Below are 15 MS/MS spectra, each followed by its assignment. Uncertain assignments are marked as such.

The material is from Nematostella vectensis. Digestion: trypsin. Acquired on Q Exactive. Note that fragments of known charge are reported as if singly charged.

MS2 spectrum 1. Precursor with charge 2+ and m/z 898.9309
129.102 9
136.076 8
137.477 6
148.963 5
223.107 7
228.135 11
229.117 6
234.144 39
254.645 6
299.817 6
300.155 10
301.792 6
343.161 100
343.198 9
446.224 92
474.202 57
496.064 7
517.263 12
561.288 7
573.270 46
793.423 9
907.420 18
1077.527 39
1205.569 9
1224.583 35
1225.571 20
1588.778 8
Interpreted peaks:
y2	234.144
y4	446.224
y5	517.263
y8	907.420
y10	1077.527
y11	1224.583
b2	228.135
b3	343.161
b4	474.202
b5	573.270
y1-H2O	129.102
int(LD)	229.117
Suggested sequence: [+43.0058]-ALDMVFGIDQFAPDSK [90%]
Mods: carbamylation on the N-terminus | Monoisotopic mass: 1795.8451 Da | Precursor error: +1.2 ppm | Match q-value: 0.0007

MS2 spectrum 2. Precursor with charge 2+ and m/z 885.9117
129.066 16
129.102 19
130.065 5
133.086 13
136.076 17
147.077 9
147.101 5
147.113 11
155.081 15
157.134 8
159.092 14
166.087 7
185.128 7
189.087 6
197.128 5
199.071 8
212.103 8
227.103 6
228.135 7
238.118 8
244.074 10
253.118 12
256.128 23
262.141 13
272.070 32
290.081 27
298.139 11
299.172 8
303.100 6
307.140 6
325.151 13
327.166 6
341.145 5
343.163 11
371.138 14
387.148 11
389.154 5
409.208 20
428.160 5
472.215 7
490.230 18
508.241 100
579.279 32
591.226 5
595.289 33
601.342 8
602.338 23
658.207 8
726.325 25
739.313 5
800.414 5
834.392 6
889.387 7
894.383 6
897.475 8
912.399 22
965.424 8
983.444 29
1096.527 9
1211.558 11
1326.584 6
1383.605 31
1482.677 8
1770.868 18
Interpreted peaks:
y1	166.087
y2	253.118
y5	508.241
y6	579.279
b2	185.128
b3	299.172
b8	889.387
y5-H2O	490.230
a2	157.134
int(GVA)	228.135
int(PGT-H2O)	238.118
int(PGT)	256.128
int(APGT)	327.166
int(NPE)	341.145
int(PGTS)	343.163
int(PEC[+57.0215]GF)	591.226
Suggested sequence: AINPEC[+57.0215]GFFGVAPGTSF [90%]
Mods: carbamidomethylation on C6 | Monoisotopic mass: 1769.8083 Da | Precursor error: +0.3 ppm | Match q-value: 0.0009

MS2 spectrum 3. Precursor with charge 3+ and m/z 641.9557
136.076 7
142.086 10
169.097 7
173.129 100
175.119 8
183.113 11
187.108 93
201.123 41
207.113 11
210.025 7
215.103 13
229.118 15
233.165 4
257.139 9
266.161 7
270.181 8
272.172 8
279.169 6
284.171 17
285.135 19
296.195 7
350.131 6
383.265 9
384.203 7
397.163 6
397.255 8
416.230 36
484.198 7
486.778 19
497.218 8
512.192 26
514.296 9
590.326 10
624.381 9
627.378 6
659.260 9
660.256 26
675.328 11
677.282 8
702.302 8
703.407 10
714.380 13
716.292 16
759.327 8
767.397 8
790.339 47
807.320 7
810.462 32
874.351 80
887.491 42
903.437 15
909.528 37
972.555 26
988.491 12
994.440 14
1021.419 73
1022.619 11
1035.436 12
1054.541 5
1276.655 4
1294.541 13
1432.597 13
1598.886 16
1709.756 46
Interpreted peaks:
y2	279.169
y3	416.230
y5	675.328
y7	903.437
y14	1709.756
b2	215.103
b7	759.327
b8	874.351
b9	1021.419
a2	187.108
int(VHF)	384.203
int(C[+57.0215]VH)	397.163
int(DC[+57.0215]VH)	512.192
Suggested sequence: DVGSRDEDFIDC[+57.0215]VHFI [90%]
Mods: carbamidomethylation on C12 | Monoisotopic mass: 1922.8469 Da | Precursor error: -0.8 ppm | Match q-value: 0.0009

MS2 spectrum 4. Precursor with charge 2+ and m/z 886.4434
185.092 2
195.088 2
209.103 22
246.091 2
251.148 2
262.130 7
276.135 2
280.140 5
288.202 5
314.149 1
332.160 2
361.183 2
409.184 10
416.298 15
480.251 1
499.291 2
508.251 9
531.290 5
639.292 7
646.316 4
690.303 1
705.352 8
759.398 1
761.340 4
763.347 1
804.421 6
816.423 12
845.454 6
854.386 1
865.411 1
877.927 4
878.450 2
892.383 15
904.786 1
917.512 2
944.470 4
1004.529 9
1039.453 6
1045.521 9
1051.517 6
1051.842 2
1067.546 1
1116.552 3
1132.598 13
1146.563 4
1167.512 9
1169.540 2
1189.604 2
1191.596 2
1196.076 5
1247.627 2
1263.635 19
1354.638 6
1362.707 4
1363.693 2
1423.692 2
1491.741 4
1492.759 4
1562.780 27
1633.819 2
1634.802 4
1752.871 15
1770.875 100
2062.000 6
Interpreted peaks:
y6	705.352
y7	804.421
y8	917.512
y9	1004.529
y10	1132.598
y11	1263.635
y12	1362.707
y13	1491.741
y14	1562.780
y15	1633.819
b2	209.103
b3	280.140
b4	409.184
b5	508.251
b6	639.292
b8	854.386
b3-H2O	262.130
precursor	1770.875
Suggested sequence: HAAEVMQSLVSTLNDR via the M+1 peak [99%]
Mods: none | Monoisotopic mass: 1769.8730 Da | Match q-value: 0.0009

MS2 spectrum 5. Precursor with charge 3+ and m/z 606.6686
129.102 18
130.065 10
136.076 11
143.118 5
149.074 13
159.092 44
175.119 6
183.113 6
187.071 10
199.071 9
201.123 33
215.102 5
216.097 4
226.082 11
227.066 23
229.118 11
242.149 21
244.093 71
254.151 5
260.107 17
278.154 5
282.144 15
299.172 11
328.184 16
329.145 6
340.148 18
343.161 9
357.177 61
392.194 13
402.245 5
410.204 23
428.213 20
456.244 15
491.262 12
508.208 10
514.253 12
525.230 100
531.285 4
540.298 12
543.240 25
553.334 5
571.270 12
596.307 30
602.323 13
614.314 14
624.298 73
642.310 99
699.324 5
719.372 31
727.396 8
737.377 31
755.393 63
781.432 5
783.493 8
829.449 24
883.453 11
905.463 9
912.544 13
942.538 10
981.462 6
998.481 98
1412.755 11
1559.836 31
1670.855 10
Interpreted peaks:
y2	278.154
y3	392.194
y4	491.262
y6	719.372
y7	905.463
b2	201.123
b7	783.493
b8	912.544
b14	1670.855
y1-H2O	129.102
b2-H2O	183.113
b5-H2O	553.334
immonium W	159.092
Suggested sequence: ISLKELVEWIDVNMK via the M+1 peak [90%]
Mods: none | Monoisotopic mass: 1815.9805 Da | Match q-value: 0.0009

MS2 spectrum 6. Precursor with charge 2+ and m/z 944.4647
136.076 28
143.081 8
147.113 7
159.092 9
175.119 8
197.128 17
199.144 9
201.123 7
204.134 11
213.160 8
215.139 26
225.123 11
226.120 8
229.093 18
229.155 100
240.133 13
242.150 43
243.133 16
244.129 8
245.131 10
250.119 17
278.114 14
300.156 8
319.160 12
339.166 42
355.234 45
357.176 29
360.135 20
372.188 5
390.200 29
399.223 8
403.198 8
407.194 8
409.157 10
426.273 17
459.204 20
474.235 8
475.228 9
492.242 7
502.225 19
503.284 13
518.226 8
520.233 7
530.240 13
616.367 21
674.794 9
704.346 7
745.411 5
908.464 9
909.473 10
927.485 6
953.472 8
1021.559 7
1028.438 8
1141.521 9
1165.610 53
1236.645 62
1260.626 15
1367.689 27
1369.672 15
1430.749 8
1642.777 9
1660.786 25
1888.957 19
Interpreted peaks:
y1	147.113
y2	204.134
y3	319.160
y4	390.200
y5	503.284
y6	616.367
y7	745.411
y8	908.464
y9	1021.559
y11	1165.610
y12	1236.645
y13	1367.689
b2	243.133
b3	357.176
b4	520.233
y4-H2O	372.188
b2-H2O	225.123
b3-H2O	339.166
b4-H2O	502.225
a2	215.139
a4	492.242
int(SL)	201.123
int(NY-CO)	250.119
int(NY)	278.114
int(IAD)	300.156
int(NYM)	409.157
immonium Y	136.076
y8 isotope	909.473
Suggested sequence: EINYMAGSLYELIADGK via the M+1 peak [99%]
Mods: none | Monoisotopic mass: 1885.9132 Da | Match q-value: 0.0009

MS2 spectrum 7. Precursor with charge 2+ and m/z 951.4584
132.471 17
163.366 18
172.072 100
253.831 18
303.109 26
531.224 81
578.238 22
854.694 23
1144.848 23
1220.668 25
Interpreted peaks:
b1	172.072
b2	303.109
b4	531.224
Suggested sequence: [+43.0058]-QMLDIAGIFKEFEGFGG [40%]

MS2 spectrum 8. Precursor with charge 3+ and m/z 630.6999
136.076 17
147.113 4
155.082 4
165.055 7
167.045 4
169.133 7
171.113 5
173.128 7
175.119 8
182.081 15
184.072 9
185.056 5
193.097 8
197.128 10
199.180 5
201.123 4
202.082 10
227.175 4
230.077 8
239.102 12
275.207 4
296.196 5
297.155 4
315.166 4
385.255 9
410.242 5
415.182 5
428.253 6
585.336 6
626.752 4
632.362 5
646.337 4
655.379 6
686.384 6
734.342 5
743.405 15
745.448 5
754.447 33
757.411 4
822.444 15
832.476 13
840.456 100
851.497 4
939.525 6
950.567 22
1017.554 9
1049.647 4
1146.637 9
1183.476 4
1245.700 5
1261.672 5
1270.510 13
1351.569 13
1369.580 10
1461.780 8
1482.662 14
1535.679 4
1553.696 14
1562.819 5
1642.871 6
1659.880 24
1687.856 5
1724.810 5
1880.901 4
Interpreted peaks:
y1	175.119
y3	385.255
y5	585.336
y6	686.384
y7	743.405
y8	840.456
y9	939.525
b7	655.379
b8	754.447
b9	851.497
b10	950.567
y8-H2O	822.444
int(VPV)	296.196
Suggested sequence: KVAVEAGVPVVPGTAEPIR via the M+1 peak [98%]
Mods: none | Monoisotopic mass: 1888.0782 Da | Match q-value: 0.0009

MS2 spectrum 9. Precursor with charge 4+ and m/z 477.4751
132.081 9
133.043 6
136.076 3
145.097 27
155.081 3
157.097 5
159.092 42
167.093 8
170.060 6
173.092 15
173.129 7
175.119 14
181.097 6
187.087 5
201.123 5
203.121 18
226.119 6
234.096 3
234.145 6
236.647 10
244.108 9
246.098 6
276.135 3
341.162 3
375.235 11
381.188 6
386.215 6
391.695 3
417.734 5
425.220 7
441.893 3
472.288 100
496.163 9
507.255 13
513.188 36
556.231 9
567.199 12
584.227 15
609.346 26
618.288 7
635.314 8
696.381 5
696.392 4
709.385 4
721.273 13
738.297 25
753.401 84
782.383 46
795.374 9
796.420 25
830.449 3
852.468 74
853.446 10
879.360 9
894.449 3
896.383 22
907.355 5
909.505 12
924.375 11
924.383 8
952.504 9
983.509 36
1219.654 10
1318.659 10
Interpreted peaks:
y1	175.119
y3	375.235
y4	472.288
y4²⁺	236.647
y5	609.346
y6	696.381
y7	753.401
y8	852.468
y9	983.509
y12³⁺	441.893
b4	513.188
b5	584.227
b7	738.297
b8	924.375
y8-H2O²⁺	417.734
a1	133.043
a5	556.231
a8	896.383
int(PG)	155.081
int(VG)	157.097
int(SL-CO)	173.129
int(SL)	201.123
int(APG)	226.119
int(GW)	244.108
int(PGW)	341.162
int(VGSH)	381.188
immonium W	159.092
Suggested sequence: C[+57.0215]GTH[+57.0215]APGWMVGSHPSLR [50%]; or [+57.0215]-C[+57.0215]GTHAPGWMVGSHPSLR [25%]

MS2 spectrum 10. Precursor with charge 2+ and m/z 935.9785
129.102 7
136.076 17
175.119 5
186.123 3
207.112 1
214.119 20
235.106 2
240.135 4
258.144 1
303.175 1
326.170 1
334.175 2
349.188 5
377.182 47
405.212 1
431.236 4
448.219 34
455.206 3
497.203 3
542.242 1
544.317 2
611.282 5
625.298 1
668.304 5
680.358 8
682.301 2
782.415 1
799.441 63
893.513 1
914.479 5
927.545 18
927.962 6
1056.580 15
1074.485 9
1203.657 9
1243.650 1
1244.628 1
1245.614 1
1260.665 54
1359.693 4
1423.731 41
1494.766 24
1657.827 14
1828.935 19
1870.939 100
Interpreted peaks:
y1	175.119
y2	303.175
y3	431.236
y4	544.317
y7	799.441
y8	927.545
y9	1056.580
y10	1203.657
y11	1260.665
y12	1423.731
y13	1494.766
y14	1657.827
b2	214.119
b3	377.182
b4	448.219
b5	611.282
b6	668.304
y7-NH3	782.415
y11-NH3	1243.650
a2	186.123
a3	349.188
precursor	1870.939
int(YA-CO)	207.112
int(YA)	235.106
int(EK-H2O)	240.135
int(EK)	258.144
int(FEK)	405.212
int(YGFE)	497.203
immonium Y	136.076
Suggested sequence: [+43.0058]-GIYAYGFEKPSAIQQR [90%]
Mods: carbamylation on the N-terminus | Monoisotopic mass: 1869.9373 Da | Precursor error: +2.7 ppm | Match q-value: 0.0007

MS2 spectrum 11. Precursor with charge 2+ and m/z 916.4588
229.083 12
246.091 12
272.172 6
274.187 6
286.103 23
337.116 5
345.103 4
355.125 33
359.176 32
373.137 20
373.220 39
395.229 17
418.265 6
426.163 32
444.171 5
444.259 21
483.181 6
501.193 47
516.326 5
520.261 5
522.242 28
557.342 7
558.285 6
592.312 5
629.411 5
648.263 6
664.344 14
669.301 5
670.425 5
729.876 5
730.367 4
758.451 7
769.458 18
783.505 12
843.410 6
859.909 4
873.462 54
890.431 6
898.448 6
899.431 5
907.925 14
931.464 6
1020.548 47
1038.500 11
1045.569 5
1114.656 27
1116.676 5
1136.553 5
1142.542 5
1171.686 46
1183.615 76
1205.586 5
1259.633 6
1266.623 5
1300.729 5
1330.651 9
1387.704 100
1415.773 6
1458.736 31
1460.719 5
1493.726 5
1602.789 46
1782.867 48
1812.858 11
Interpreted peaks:
y3	373.220
y4	444.259
y5	557.342
y6	670.425
y7	783.505
y10	1114.656
y11	1171.686
b3	345.103
Suggested sequence: DNDADQGPYALILAPTR via the M+2 peak [98%]
Mods: none | Monoisotopic mass: 1828.8955 Da | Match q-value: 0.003

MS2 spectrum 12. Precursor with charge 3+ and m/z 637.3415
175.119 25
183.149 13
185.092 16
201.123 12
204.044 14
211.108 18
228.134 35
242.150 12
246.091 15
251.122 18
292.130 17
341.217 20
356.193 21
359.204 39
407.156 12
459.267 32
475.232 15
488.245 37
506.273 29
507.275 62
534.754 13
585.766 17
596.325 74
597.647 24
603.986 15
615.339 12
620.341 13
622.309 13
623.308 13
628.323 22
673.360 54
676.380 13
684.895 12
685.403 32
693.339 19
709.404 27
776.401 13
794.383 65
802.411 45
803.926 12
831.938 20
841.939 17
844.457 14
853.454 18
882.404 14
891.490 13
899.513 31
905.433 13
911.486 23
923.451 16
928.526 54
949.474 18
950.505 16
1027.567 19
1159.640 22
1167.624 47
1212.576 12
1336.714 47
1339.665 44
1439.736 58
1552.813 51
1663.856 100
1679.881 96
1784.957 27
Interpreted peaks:
y1	175.119
y3	359.204
y4	488.245
y6	673.360
y7	802.411
y8	949.474
y11	1339.665
y14	1679.881
b2	228.134
b3	356.193
y14-NH3²⁺	831.938
b2-NH3	211.108
int(QLV)	341.217
Suggested sequence: VQQLVKDFFEGKEPSR via the M+3 peak [99%]
Mods: none | Monoisotopic mass: 1905.9949 Da

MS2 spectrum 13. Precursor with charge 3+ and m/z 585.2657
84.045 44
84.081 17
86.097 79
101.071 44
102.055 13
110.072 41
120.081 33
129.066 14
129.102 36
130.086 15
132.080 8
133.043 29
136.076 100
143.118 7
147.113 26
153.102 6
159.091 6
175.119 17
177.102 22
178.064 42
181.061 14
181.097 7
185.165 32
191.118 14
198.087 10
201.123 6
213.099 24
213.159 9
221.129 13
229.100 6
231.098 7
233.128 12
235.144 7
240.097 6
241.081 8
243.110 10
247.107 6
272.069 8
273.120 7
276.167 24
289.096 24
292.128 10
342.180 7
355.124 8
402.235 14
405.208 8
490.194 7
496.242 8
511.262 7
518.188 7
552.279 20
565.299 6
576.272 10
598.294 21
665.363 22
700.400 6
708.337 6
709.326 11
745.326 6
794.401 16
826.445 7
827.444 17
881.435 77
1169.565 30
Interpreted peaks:
y2	213.099
y5	511.262
y6	598.294
y7-H2O	708.337
y7-NH3	709.326
b2-H2O	241.081
b4-H2O	355.124
b5-H2O	518.188
a1	102.055
a2	231.098
int(QSG)	273.120
immonium E-H2O	84.045
immonium L/I	86.097
immonium Q	101.071
immonium H	110.072
immonium Y	136.076
Suggested sequence: EEGGYQQAYQSGQLHG via the M+2 peak [60%]

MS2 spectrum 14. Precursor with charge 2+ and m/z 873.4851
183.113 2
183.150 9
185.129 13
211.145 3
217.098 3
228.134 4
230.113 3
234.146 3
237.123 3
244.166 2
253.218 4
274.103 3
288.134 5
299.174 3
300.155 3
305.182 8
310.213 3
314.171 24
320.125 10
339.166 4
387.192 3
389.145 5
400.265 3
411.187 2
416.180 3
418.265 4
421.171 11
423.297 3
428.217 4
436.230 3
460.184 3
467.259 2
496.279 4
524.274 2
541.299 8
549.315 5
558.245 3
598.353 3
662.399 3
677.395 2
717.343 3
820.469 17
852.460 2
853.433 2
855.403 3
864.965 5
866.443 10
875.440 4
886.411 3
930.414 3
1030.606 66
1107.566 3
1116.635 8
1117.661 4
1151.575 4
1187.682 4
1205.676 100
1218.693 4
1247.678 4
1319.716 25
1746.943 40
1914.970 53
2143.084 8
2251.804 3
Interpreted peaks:
y2	234.146
y3	305.182
y4	418.265
y11	1205.676
y12	1319.716
b2	185.129
b3	314.171
b5	541.299
y11-H2O	1187.682
b5-NH3	524.274
precursor-NH3²⁺	864.965
int(AELN)	428.217
Suggested sequence: LAELNPETSLFIIASK [90%]
Mods: none | Monoisotopic mass: 1744.9611 Da | Precursor error: -3.1 ppm | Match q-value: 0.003

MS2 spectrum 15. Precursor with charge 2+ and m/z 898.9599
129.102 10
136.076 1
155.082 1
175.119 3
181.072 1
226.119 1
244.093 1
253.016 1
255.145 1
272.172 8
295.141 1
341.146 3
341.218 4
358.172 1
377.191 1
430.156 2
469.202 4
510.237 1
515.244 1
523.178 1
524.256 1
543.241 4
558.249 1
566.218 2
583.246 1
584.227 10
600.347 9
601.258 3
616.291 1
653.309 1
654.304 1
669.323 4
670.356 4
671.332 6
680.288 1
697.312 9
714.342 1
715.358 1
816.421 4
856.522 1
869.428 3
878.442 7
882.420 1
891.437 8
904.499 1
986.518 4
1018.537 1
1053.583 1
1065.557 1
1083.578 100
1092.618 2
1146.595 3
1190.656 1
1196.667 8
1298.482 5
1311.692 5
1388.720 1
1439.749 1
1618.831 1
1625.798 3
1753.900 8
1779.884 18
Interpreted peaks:
y1	175.119
y2	272.172
y5	600.347
y7	816.421
y9	986.518
y10	1083.578
y11	1196.667
y12	1311.692
y13	1439.749
b3	358.172
b5	601.258
b6	714.342
y2-NH3	255.145
b3-NH3	341.146
b4-NH3	469.202
b5-H2O	583.246
b5-NH3	584.227
b6-NH3	697.312
int(PG)	155.082
int(QD)	244.093
int(GEQD)	430.156
Suggested sequence: [+43.0058]-KGEQDIPGLTDNTIPR [85%]
Mods: carbamylation on the N-terminus | Monoisotopic mass: 1795.9064 Da | Precursor error: -0.7 ppm | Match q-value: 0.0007